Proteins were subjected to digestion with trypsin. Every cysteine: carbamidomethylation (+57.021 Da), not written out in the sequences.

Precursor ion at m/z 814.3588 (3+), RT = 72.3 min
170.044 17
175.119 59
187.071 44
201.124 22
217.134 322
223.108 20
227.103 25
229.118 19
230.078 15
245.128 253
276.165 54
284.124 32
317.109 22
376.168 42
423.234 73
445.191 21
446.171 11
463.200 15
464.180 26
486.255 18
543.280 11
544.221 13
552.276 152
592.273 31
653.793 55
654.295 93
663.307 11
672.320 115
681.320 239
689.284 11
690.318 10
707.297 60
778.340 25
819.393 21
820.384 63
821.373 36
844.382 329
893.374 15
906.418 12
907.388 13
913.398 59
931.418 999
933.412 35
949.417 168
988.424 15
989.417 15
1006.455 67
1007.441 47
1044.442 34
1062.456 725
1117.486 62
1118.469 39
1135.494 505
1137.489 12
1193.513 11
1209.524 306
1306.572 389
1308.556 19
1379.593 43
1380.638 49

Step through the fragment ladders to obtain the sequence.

A neutral mass of 2440.055 Da follows from the precursor at m/z 814.3588 with charge 3+.

y-ion ladder, read starting at the C-terminus, from H2O plus a proton (19.018):
y1 175.119: +156.101 = R
y2 276.165: +101.046 = T
y3 423.234: +147.069 = F
y4 552.276: +129.042 = E
y5 681.320: +129.044 = E
y6 844.382: +163.062 = Y
y7 931.418: +87.036 = S
y8 1062.456: +131.038 = M
y9 1209.524: +147.068 = F
y10 1306.572: +97.048 = P
Gap between the last y ion and the whole peptide (MH+): 1134.49 = a gap, left open

b fragments, read from the N-terminus, starting with one proton (1.007):
b(n) 230.078: +229.071 = tentatively D + N, order unknown
b(n) 317.109: +87.031 = S
b(n) 464.180: +147.071 = F
b(n) 592.273: +128.093 = K
b(n) 707.297: +115.024 = D
b(n) 820.384: +113.087 = L/I
b(n) 949.417: +129.033 = E
b(n) 1006.455: +57.038 = G
b(n) 1135.494: +129.039 = E

Together the steps give (229.071 Da)SFKDLEGEPFMSYEEFTR, with each open stretch written as its mass. Mass does not tell L from I, so L stands for either.

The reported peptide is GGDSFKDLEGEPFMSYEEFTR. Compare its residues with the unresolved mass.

- GGD: calculated 229.070, observed 229.071
Peptide mass: 2440.053 Da (calculated).

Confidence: secure, 99%
Ion assignments: 175.119 y1, 276.165 y2, 423.234 y3, 552.276 y4, 681.320 y5, 844.382 y6, 931.418 y7, 1062.456 y8, 1209.524 y9, 1306.572 y10, 653.793 y10++, 230.078 b3, 317.109 b4, 464.180 b5, 592.273 b6, 707.297 b7, 820.384 b8, 949.417 b9, 1006.455 b10, 1135.494 b11, 1379.593 b13, 690.318 b13++, 663.307 y5-H2O, 913.398 y7-H2O, 1044.442 y8-H2O, 446.171 b5-H2O, 689.284 b7-H2O, 988.424 b10-H2O, 989.417 b10-NH3, 1117.486 b11-H2O, 1118.469 b11-NH3, 187.071 EG internal, 201.124 DL-CO internal, 217.134 PF-CO internal, 227.103 EP internal, 229.118 DL internal, 245.128 PF internal, 284.124 GEP internal, 376.168 PFM internal, 463.200 PFMS internal, 486.255 KDLE internal